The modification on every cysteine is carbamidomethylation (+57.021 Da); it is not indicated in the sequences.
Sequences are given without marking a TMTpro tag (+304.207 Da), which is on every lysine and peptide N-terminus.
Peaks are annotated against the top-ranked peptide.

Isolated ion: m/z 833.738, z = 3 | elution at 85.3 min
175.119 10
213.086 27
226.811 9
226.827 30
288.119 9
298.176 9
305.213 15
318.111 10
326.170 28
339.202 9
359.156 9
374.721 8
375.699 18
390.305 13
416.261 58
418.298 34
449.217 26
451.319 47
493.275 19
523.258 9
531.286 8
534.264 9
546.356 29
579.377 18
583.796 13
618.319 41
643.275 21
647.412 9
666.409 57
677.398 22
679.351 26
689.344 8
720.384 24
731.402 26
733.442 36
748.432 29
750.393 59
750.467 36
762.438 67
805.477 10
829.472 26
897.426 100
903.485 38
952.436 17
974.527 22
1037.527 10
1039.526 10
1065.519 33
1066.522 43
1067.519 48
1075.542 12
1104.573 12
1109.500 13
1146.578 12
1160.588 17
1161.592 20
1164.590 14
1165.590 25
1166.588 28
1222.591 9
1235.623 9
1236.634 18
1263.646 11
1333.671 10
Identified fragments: cleaved tag = 305.213, internal-MAD = 318.111, internal-PDL = 326.170, y1 = 451.319, b2 = 493.275, y2 = 579.377, internal-PDLMAD = 643.275, y3 = 666.409, b3 = 679.351, b4 = 750.393, y4 = 829.472, b5 = 897.426, y6 = 1075.542, b7 = 1109.500, y7 = 1146.578, b8 = 1222.591
Best candidate: GMWAM[Oxidation]PDLMADMYSQK (99%)
Elemental formula: C97[13C]14H173N21[15N]4O31S4
Intensity explained: 31%
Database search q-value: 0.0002
Observed mass: 2498.192 Da

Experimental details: Enzymatic digestion was performed using trypsin. Recorded on Orbitrap Fusion Lumos.